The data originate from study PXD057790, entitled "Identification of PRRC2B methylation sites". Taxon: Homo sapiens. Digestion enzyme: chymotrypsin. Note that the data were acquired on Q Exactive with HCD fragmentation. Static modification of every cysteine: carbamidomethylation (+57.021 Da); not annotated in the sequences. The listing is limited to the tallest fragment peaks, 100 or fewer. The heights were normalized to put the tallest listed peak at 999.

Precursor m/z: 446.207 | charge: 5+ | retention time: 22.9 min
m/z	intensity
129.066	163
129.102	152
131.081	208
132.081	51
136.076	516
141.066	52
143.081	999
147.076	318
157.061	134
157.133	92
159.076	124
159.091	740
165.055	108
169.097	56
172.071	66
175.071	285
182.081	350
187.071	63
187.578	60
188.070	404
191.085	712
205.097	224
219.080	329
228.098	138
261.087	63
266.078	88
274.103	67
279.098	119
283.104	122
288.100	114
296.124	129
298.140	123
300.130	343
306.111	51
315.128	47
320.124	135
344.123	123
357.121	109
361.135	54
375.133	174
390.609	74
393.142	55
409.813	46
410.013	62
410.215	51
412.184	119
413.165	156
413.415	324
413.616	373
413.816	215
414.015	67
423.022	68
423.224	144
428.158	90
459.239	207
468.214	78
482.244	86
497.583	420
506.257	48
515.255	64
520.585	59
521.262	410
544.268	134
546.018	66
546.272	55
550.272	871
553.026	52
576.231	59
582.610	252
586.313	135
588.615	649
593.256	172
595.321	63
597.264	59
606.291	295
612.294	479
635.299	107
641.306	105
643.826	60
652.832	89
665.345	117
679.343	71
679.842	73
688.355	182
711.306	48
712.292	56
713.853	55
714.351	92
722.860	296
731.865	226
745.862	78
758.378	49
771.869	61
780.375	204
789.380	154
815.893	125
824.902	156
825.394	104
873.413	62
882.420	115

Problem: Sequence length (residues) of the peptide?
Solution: Residue count: 20.

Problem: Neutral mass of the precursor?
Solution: Take the m/z, subtract 1.00728, multiply what remains by 5, and you get 2225.999 Da.

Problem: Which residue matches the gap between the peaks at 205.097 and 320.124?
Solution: The residue matching the gap of 115.027 is aspartate (D), residue mass 115.027.

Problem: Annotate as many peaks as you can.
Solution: 159.09 immonium W, 191.09 a2, 205.10 y1, 219.08 b2, 274.10 int SAD, 288.10 b3-H2O, 306.11 b3, 320.12 y2, 361.14 int SSAD, 375.13 b4-H2O, 393.14 b4, 459.24 y11+++, 497.58 y12+++, 521.26 y13+++, 550.27 y14+++, 588.62 y15+++, 612.29 y16+++, 641.31 y17+++, 643.83 y10-H2O++, 652.83 y10++, 679.84 y11-NH3++, 688.36 y11++, 815.89 y14-H2O++, 824.90 y14++, 873.41 y15-H2O++, 882.42 y15++

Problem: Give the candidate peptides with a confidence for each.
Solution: SMSSADSADAKRTREEGKDW
Probability correct: 0.99

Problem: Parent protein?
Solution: Protein PRRC2B (PRRC2B, Q5JSZ5), residues 416 to 435.

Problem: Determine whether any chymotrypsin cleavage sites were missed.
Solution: None present.

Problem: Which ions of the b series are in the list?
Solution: b2, b3 and b4.

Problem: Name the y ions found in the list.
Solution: y1, y2, y10, y11, y12, y13, y14, y15, y16 and y17.